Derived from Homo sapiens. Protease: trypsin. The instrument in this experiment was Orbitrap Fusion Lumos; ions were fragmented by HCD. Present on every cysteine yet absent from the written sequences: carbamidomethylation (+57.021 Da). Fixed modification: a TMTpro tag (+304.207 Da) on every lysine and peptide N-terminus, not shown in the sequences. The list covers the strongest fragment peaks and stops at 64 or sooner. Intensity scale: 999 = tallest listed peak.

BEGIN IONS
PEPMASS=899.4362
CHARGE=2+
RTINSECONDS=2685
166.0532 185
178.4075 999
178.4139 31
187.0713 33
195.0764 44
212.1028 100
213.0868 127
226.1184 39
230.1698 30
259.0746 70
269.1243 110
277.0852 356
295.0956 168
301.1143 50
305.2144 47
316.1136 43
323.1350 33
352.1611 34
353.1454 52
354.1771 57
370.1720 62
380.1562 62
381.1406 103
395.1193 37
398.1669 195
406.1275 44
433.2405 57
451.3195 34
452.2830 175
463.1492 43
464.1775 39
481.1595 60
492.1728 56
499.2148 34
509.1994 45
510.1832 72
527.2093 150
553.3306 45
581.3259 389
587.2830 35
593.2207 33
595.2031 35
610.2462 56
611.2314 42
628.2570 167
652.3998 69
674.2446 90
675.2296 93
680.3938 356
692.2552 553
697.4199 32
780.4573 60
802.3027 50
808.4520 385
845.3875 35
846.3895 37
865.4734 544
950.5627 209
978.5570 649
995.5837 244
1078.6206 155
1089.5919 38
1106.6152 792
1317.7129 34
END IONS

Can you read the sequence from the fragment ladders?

Precursor record: m/z 899.4362 | charge 2+ | neutral mass 1796.858 Da.

The y series is read from the C-terminus and starts from water plus a proton (19.018):
y1 166.0532: +147.0354 = M(+15.99)
y2 295.0956: +129.0424 = E
y ion 481.1595: +186.0639 = maybe W, or A + D, or E + G; order not shown
y ion 595.2031: +114.0436 = N
y ion 692.2552: +97.0521 = P
Difference between MH+ and the last y ion: 1105.61 = residues left unassigned

b series, N-terminal residue first, counted from a proton (1.007):
b1 452.2830: +451.2757 = F with the terminal +304.21
b2 581.3259: +129.0429 = E
b3 680.3938: +99.0679 = V
b4 808.4520: +128.0582 = Q
b5 865.4734: +57.0214 = G
b6 978.5570: +113.0836 = L/I
b7 1106.6152: +128.0582 = Q
b9 1317.7129: +211.0977 = maybe N + P; order not shown

Partial sequence: FEVQGLQPN[gap 186.0639]EM(ox). Mass does not tell L from I, so L stands for either.

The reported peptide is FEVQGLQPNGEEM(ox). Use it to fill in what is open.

Gap 186.0639 -> GE (186.064)
Peptide mass: 1796.858 Da (calculated).

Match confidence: 99%
Matched peaks:
166.0532 → y1
187.0713 → internal GE
212.1028 → internal PN
226.1184 → internal QP
269.1243 → internal PNG
277.0852 → y2-H2O
295.0956 → y2
301.1143 → internal NGE
305.2144 → intact tag
316.1136 → internal GEE
398.1669 → internal PNGE
406.1275 → y3-H2O
452.2830 → b1
463.1492 → y4-H2O
481.1595 → y4
527.2093 → internal PNGEE
553.3306 → a2
581.3259 → b2
595.2031 → y5
628.2570 → y6-CH4SO
652.3998 → a3
674.2446 → y6-H2O
675.2296 → y6-NH3
680.3938 → b3
692.2552 → y6
780.4573 → a4
802.3027 → y7-H2O
808.4520 → b4
865.4734 → b5
950.5627 → a6
978.5570 → b6
1078.6206 → a7
1089.5919 → b7-NH3
1106.6152 → b7
1317.7129 → b9